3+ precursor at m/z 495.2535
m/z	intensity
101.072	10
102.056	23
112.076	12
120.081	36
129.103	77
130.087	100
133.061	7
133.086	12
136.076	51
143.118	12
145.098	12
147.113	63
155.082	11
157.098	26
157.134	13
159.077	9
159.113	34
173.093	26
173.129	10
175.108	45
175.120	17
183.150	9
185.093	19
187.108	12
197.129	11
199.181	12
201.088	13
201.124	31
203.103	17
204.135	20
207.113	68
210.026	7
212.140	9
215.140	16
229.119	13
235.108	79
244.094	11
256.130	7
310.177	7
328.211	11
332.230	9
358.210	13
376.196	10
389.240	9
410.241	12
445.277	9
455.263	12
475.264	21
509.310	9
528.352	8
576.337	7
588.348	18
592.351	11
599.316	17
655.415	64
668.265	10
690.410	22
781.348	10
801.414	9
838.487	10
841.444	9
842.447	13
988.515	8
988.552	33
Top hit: TTAENEFVM[Oxidation]LK[Carbamidomethyl]K
Match probability: 40%
Precursor neutral mass: 1482.739 Da
What each peak is: imm. E (102.056); imm. F (120.081); y1-H2O (129.103); y1-NH3 (130.087); y1 (147.113); a2 (175.108); b2-H2O (185.093); b2 (203.103); b3-H2O (256.130); y2 (332.230); y7-H2O²⁺ (475.264); y4-CH4SO (528.352); y4 (592.351); y6 (838.487)

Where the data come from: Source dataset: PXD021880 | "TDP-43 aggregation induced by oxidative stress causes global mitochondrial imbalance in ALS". Species sampled: Mus musculus. Protease used: trypsin. Measurements were performed with Q Exactive HF as the instrument. Fragment peaks have been charge-reduced to 1+ wherever their charge could be determined.